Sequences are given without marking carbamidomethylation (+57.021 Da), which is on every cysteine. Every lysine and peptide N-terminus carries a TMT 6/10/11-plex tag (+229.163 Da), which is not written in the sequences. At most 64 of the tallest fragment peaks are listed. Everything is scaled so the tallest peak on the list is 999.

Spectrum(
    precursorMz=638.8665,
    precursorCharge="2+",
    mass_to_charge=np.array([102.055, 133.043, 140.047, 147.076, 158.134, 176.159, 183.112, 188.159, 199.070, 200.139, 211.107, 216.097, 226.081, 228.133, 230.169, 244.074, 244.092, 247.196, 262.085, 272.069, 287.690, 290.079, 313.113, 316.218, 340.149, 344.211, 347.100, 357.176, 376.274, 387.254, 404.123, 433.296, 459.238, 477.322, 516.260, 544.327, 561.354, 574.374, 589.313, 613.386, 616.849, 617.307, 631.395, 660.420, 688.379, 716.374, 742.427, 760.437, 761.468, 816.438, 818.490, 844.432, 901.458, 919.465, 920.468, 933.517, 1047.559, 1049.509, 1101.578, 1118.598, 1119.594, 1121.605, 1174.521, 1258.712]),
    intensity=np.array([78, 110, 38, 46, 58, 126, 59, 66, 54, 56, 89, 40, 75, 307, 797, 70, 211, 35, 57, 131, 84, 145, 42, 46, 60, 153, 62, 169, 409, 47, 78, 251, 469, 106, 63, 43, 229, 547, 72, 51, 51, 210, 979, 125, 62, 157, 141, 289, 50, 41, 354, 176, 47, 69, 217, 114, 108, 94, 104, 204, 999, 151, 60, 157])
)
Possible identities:
- NDGTVQGK (confident)
Modifications: only the fixed ones
Elemental formula: C48[13C]8H95N13[15N]2O18
Precursor error: -0.3 ppm
Explained intensity: 37%
Species: Nematostella vectensis
Precursor neutral mass: 1275.718 Da
Order not shown by the fragments: none
Labelled peaks:
y(1) 376.274
y(2) 433.296
y(3) 561.354
y(4) 660.420
y(5) 761.468
y(6) 818.490
y(7) 933.517
b(1) 344.211
b(2) 459.238
b(3) 516.260
b(4) 617.307
b(5) 716.374
b(6) 844.432
b(7) 901.458
y(3)-NH3 544.327
a(1) 316.218
a(4) 589.313
a(5) 688.379
a(6) 816.438
cleaved tag 230.169

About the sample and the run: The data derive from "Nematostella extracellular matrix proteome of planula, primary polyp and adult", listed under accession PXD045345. The biological material was derived from Nematostella vectensis. Recorded for this sample: material: decellularized mesoglea (extracellular matrix). Cleaved with trypsin. The spectra were recorded on Q Exactive.